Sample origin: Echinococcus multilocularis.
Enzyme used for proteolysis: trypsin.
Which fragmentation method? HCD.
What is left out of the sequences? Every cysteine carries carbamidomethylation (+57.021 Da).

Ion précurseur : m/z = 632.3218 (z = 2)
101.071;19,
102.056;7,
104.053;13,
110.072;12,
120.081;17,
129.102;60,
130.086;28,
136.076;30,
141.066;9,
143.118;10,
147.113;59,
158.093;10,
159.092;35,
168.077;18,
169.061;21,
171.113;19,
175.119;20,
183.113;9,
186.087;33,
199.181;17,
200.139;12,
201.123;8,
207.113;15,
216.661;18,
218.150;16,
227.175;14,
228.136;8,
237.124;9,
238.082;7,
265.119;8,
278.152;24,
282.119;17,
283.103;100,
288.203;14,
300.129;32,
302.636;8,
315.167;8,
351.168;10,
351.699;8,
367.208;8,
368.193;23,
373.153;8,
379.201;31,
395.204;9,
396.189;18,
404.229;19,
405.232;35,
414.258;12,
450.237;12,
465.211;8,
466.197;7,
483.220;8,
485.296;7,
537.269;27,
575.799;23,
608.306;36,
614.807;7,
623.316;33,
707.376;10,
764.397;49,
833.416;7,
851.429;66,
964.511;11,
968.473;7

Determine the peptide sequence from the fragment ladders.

At charge 2+, a precursor m/z of 632.3218 gives a neutral mass of 1262.629 Da.

y ions, from the C-terminus, starting at water plus a proton (19.018):
y1 147.113: +128.095 = K
y2 278.152: +131.039 = M
y3 379.201: +101.049 = T
y4 450.237: +71.036 = A
y5 537.269: +87.032 = S
y6 608.306: +71.037 = A
y7 707.376: +99.070 = V
y8 764.397: +57.021 = G
y9 851.429: +87.032 = S
y10 964.511: +113.082 = L/I
MH+ - last y ion: 299.13 = an unresolved gap

The b ladder begins at 1.007 (a proton) and is read from the N-terminus:
b2 186.087: +185.080 = a gap that could be A + N, or G + Q
b3 300.129: +114.042 = N

Reading, N- to C-terminus: {185.080}NLSGVASATMK (unresolved stretches are given as masses). Each L may be isoleucine.

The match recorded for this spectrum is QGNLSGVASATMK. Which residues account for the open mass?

- QG: calculated 185.080, observed 185.080
Calculated mass 1262.629 Da; observed 1262.629 Da.

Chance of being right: 99%
Ions assigned: 101.07 a1, 104.05 imm M, 129.10 y1-H2O, 130.09 y1-NH3, 143.12 internal-VA-CO, 147.11 y1, 158.09 a2, 168.08 b2-H2O, 169.06 b2-NH3, 171.11 internal-VA, 183.11 internal-LS-H2O, 186.09 b2, 200.14 internal-NL-CO, 201.12 internal-LS, 228.14 internal-NL, 278.15 y2, 282.12 b3-H2O, 283.10 b3-NH3, 300.13 b3, 315.17 internal-NLS, 379.20 y3, 395.20 b4-H2O, 396.19 b4-NH3, 450.24 y4, 483.22 b5-NH3, 537.27 y5, 608.31 y6, 623.32 prec-H2O++, 707.38 y7, 764.40 y8, 833.42 y9-H2O, 851.43 y9, 964.51 y10, 968.47 b11-H2O